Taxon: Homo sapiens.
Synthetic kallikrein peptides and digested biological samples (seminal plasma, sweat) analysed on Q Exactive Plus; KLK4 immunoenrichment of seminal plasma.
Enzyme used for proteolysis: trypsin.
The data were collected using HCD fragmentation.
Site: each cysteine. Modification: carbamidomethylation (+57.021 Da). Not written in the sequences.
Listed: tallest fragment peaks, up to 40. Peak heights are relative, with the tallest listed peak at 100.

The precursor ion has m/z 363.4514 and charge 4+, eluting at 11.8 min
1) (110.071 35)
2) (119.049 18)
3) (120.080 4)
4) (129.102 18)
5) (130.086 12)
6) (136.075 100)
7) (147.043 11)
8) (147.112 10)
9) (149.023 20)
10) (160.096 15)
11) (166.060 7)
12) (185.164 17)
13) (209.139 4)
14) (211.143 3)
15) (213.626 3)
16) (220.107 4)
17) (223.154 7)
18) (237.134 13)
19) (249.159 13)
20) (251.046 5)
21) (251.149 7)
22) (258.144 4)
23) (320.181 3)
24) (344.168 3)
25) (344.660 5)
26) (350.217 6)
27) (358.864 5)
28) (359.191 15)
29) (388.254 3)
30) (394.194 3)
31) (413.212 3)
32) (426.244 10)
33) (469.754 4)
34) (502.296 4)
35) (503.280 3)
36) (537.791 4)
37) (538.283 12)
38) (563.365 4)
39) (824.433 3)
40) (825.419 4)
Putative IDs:
- YIVHLGQ(deam)HNLQK 85%
- YIVHLGQHN(deam)LQK 10%
Modified residues: deamidation on Q7 | Precursor mass error: +2.5 ppm | Stretches of unproven order: Y1-V3, G6-Q7, L10-Q11
Peak identities, taking the likeliest candidate: 136.075: imm(Y), 110.071: imm(H), 129.102: y1-H2O, 359.191: y9³⁺, 249.159: a2, 237.134: internal VH, 538.283: y9²⁺, 130.086: y1-NH3, 147.112: y1, 251.149: internal HL, 223.154: internal HL-CO, 350.217: internal IVH, 258.144: y2-NH3, 502.296: y4, 469.754: y8²⁺, 825.419: y7, 209.139: internal VH-CO, 320.181: y5²⁺, 388.254: y3, 413.212: y7²⁺